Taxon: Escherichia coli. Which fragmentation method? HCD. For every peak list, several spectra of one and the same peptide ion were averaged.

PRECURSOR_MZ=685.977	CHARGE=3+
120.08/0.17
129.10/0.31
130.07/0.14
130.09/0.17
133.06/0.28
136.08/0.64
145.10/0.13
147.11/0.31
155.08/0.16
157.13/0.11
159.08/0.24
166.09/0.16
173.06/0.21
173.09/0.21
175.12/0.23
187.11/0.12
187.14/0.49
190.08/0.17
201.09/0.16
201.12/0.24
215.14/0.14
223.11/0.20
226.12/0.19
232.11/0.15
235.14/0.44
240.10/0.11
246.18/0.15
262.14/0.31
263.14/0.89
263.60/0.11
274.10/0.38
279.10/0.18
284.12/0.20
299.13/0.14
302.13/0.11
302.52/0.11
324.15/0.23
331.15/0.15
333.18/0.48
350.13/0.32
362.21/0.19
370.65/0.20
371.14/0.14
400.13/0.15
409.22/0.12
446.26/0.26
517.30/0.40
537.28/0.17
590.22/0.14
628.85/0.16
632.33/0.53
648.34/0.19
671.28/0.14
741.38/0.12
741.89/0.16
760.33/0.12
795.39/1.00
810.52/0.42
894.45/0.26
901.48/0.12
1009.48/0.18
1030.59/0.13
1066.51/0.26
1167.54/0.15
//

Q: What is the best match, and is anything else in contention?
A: ATEQC[Carbamidomethyl]VAETGDVYDALADK
Probability correct: 0.99

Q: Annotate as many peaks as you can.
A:
129.10 → y1-H2O
130.09 → y1-NH3
136.08 → imm. Y
145.10 → a2
147.11 → y1
155.08 → b2-H2O
159.08 → internal TG
173.06 → internal GD
173.09 → b2
201.09 → internal AE
235.14 → internal VY-CO
262.14 → y2
263.14 → internal VY
274.10 → internal TGD
279.10 → internal YD
284.12 → b3-H2O
302.13 → b3
331.15 → internal C[Carbamidomethyl]VA
333.18 → y3
350.13 → internal YDA
446.26 → y4
517.30 → y5
590.22 → b5
632.33 → y6
671.28 → b6-H2O
760.33 → b7
795.39 → y7
894.45 → y8
1009.48 → y9
1066.51 → y10
1167.54 → y11

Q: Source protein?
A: Putative dehydratase subunit YjiM (yjiM, P39384), residues 278 to 296.

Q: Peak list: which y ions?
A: y1, y2, y3, y4, y5, y6, y7, y8, y9, y10 and y11.

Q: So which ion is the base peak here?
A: m/z 795.39 is labelled y7, which refers to the last 7 residues (YDALADK), charge 1+.